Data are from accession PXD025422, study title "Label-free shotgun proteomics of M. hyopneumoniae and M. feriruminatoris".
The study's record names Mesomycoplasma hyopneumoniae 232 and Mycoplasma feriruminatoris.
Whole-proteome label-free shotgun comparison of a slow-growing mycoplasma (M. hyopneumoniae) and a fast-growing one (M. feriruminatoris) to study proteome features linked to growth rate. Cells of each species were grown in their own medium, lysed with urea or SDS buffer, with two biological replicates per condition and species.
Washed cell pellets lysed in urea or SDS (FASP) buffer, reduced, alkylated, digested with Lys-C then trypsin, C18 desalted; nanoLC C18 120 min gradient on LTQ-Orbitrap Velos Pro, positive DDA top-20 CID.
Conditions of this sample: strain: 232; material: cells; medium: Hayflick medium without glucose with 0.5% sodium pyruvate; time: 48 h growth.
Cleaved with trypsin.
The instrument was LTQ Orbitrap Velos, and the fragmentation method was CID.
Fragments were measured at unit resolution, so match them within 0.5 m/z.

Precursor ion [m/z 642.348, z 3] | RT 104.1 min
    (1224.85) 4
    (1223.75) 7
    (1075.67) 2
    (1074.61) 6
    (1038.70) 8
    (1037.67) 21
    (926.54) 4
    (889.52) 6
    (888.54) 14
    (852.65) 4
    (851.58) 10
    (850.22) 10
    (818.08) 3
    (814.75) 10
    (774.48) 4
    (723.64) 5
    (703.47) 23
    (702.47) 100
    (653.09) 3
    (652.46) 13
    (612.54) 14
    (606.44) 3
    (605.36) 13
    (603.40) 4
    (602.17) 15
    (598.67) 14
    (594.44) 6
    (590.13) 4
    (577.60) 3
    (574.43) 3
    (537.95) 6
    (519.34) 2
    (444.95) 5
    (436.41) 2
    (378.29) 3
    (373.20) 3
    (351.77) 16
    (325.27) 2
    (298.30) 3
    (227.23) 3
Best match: LIAPNITQWWPNISGSK
How sure: firm, 99%
Modifications: none
Formula: C90H137N23O24
Theoretical neutral mass: 1924.0207 Da
Share of listed intensity explained: 89%
Protein: Uncharacterized protein (mhp493, Q600G2)
Species: Mesomycoplasma hyopneumoniae
Stretches of unproven order: P4-I6, N12-I13, G15-K17
Annotated peaks:
    (1224.85) 4 <b10 13C>
    (1223.75) 7 <b10>
    (1075.67) 2 <y9 13C>
    (1074.61) 6 <y9>
    (1038.70) 8 <b9 13C>
    (1037.67) 21 <b9>
    (926.54) 4 <none>
    (889.52) 6 <y8 13C>
    (888.54) 14 <y8>
    (852.65) 4 <b8 13C>
    (851.58) 10 <b8>
    (850.22) 10 <y15 2+>
    (818.08) 3 <b14 2+>
    (814.75) 10 <y14 2+>
    (774.48) 4 <b13 2+>
    (723.64) 5 <b7>
    (703.47) 23 <y7 13C>
    (702.47) 100 <y7>
    (653.09) 3 <none>
    (652.46) 13 <y11 2+>
    (612.54) 14 <b10 2+>
    (606.44) 3 <y6 13C>
    (605.36) 13 <y6>
    (603.40) 4 <none>
    (602.17) 15 <y10 2+>
    (598.67) 14 <none>
    (594.44) 6 <a6>
    (590.13) 4 <none>
    (577.60) 3 <none>
    (574.43) 3 <none>
    (537.95) 6 <y9 2+>
    (519.34) 2 <b9 2+>
    (444.95) 5 <y8 2+>
    (436.41) 2 <none>
    (378.29) 3 <y4>
    (373.20) 3 <none>
    (351.77) 16 <y7 2+>
    (325.27) 2 <none>
    (298.30) 3 <b3>
    (227.23) 3 <b2>